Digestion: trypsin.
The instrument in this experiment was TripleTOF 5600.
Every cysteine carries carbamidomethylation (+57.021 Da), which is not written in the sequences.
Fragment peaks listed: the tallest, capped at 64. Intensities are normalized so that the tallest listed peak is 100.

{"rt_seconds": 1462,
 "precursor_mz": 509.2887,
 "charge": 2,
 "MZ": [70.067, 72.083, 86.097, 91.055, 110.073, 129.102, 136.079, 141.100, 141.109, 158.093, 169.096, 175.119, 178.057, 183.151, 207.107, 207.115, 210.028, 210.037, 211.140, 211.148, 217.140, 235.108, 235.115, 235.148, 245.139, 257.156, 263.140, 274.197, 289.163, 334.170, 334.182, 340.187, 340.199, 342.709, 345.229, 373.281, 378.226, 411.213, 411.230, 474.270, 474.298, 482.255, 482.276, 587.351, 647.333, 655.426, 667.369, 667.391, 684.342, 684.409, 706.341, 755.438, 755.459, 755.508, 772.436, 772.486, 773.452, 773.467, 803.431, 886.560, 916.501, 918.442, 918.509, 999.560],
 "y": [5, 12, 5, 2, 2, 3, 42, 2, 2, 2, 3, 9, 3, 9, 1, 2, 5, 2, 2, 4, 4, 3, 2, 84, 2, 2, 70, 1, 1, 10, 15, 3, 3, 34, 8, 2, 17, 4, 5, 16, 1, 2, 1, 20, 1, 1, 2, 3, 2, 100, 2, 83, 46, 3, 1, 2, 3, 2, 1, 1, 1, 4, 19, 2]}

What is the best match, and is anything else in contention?
VYAPLEAVR
How sure: 99%
Also possible: -

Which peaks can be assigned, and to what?
- immonium P, 70.067
- immonium V, 72.083
- immonium L/I, 86.097
- immonium Y, 136.079
- y1-17, 158.093
- int AP, 169.096
- y1, 175.119
- int YA-28, 207.115
- int YA, 235.108
- a2, 235.148
- y2-17, 257.156
- b2, 263.140
- b3, 334.182
- int PLE, 340.187
- y6(2+), 342.709
- y3, 345.229
- y7(2+), 378.226
- y4, 474.270
- y5, 587.351
- y6-17, 667.369
- y6, 684.409
- y7, 755.438
- y8, 918.509

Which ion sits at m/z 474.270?
The peak at m/z 474.270 comes from y4, that is, the last 4 residues (EAVR), charge 1+.

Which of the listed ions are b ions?
b2 and b3.

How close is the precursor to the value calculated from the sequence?
A theoretical m/z of 509.2900 puts the error at -2.6 ppm.